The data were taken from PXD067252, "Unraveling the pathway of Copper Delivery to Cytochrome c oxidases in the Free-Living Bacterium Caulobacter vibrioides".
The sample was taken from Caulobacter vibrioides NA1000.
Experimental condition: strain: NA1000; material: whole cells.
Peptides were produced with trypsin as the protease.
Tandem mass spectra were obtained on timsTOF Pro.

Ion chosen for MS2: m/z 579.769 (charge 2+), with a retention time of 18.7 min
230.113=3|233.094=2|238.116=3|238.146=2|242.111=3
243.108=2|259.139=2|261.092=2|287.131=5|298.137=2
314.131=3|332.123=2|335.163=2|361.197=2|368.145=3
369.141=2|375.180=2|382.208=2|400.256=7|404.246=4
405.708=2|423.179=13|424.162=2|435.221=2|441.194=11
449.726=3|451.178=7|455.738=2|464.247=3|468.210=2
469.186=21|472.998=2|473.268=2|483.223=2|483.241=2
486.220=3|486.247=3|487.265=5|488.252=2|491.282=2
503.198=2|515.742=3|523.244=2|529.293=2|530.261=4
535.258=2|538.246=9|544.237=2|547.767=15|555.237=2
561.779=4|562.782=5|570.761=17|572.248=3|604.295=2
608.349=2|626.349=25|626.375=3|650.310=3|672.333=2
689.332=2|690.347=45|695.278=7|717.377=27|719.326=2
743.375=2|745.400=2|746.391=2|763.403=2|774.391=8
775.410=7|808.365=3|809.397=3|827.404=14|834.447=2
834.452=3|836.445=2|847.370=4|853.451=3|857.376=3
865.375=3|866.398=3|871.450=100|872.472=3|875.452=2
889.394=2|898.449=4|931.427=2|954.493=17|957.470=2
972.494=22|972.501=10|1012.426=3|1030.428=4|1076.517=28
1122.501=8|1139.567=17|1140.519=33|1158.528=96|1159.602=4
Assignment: EMAHPELGM[Oxidation]K
Match confidence: confident
Modifications: oxidation on M9
Elemental formula: C48H79N13O16S2
Calculated mass: 1157.5209 Da
Intensity explained: 40%
Cleavages seen: 7 of 9
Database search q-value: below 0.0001
Protein: Translation initiation factor IF-3 (infC, B8H312)
Residues: 131-140
Protein's organism: Caulobacter vibrioides
Observed mass: 1157.523 Da
Annotation: 1158.53 -> precursor; 690.35 -> y6; 626.35 -> y6-CH4SO; 469.19 -> b4; 570.76 -> precursor-H2O(2+); 547.77 -> precursor-CH4SO(2+); 827.40 -> y7; 441.19 -> a4; 451.18 -> b4-H2O; 400.26 -> y4-CH4SO; 695.28 -> b6; 847.37 -> b8-H2O; 898.45 -> y8; 449.73 -> y8(2+); 809.40 -> y7-H2O; 808.37 -> b7; 464.25 -> y4; 1012.43 -> b9; 865.38 -> b8; 834.45 -> y8-CH4SO; 763.40 -> y7-CH4SO; 529.29 -> y5-CH4SO; 332.12 -> b3; 672.33 -> y6-H2O; 261.09 -> b2; 233.09 -> a2
Likely also present: GQTPGPESSIGK (2+, m/z 579.30): 491.28 -> y5; 717.38 -> y7; 871.45 -> y9; 972.50 -> y10